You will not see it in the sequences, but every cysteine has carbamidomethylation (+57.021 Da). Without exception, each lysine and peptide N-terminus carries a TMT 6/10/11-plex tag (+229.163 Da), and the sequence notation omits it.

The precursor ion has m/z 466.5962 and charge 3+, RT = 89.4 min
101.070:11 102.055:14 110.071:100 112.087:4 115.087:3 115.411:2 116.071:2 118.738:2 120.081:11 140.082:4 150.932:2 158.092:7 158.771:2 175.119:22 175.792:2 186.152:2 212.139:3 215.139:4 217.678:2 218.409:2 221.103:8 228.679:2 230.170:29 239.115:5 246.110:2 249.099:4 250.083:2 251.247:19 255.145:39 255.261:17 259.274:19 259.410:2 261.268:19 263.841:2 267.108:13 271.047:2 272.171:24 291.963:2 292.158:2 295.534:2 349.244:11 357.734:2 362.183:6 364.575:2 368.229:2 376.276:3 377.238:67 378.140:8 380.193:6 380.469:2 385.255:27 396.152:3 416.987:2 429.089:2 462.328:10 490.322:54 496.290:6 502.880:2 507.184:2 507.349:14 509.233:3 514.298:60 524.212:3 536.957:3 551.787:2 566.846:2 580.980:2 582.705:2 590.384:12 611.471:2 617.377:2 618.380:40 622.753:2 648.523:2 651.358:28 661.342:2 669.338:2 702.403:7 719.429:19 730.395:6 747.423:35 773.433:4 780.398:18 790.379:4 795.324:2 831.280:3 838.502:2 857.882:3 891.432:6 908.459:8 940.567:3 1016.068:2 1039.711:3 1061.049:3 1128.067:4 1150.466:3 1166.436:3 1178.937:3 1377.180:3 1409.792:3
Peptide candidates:
#1 FLQEHELPR, probability 99%
Modifications: only the fixed ones | Elemental formula: C61[13C]4H101N16[15N]O17 | Calculated mass: 1396.7666 Da | Mass error: +0.1 ppm | Share of listed intensity explained: 75% | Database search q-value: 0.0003 | Source protein: Uncharacterized protein (MGAL_10B020840, A0A8B6FGP2)
Ions assigned:
101.070: Q immonium
102.055: E immonium
110.071: H immonium
112.087: R-NH3 immonium
120.081: F immonium
158.092: y1-NH3
175.119: y1
230.170: intact tag
239.115: int. EH-CO
249.099: int. EH-H2O
255.145: y2-NH3
267.108: int. EH
272.171: y2
349.244: a1
362.183: int. HEL-H2O
368.229: y3-NH3
377.238: b1
378.140: int. EHE-H2O
380.193: int. HEL
385.255: y3
396.152: int. EHE
462.328: a2
490.322: b2
496.290: y4-H2O
509.233: int. EHEL
514.298: y4
524.212: int. QEHE
590.384: a3
618.380: b3
651.358: y5
719.429: a4
730.395: b4-NH3
747.423: b4
780.398: y6
891.432: y7-NH3
908.459: y7

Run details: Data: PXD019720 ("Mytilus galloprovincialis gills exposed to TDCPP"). Organism of origin: Mytilus galloprovincialis. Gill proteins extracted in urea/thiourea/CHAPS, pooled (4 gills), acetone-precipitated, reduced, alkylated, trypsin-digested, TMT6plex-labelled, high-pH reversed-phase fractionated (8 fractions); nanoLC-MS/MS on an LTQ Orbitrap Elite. Sample conditions: run type: fraction series; material: gills; mixed conditions: control, solvent control (acetone) and TDCPP 10 µg/L at 7 and 28 days; extract: high pH reversed-phase peptide fraction; fraction: fraction 4. Proteins were digested with trypsin. The instrument used was LTQ Orbitrap Elite.